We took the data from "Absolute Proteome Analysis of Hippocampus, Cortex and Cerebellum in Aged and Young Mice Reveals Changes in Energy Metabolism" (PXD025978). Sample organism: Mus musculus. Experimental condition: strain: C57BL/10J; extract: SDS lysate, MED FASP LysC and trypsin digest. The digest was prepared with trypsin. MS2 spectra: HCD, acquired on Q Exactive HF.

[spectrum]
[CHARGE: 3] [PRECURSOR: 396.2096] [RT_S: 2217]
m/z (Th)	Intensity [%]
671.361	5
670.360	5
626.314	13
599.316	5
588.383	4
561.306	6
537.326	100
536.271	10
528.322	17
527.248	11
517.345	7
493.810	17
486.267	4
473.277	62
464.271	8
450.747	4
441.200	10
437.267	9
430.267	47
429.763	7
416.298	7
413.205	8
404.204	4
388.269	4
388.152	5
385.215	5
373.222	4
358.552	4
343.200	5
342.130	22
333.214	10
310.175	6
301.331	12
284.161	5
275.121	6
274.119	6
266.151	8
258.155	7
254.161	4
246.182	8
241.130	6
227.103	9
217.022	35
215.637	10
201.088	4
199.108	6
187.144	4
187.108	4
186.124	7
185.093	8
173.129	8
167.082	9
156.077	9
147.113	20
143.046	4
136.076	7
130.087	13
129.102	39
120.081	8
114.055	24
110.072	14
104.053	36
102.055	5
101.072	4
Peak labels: 147.11 y1 +K, 246.18 y2 +V, 333.21 y3 +S, 430.27 y4 +P, 215.64 y4 2+, 561.31 y5 +M, 186.12 b2 +GK, 527.25 b5 +PED, 626.31 b6 +V, 129.10 y1-H2O, 130.09 y1-NH3, 266.15 b3-NH3, 284.16 int. PSV, 342.13 int. PED, 441.20 int. PEDV, 102.06 imm. E, 104.05 imm. M
Rank 1: GKPEDVMPSVK
Confidence: almost certain, 99%
Modified residues: none
Elemental formula: C51H87N13O17S
Precursor mass error: +0.5 ppm
Protein match: Ubiquitin domain-containing protein UBFD1 (Ubfd1, Q78JW9)
Precursor neutral mass: 1185.607 Da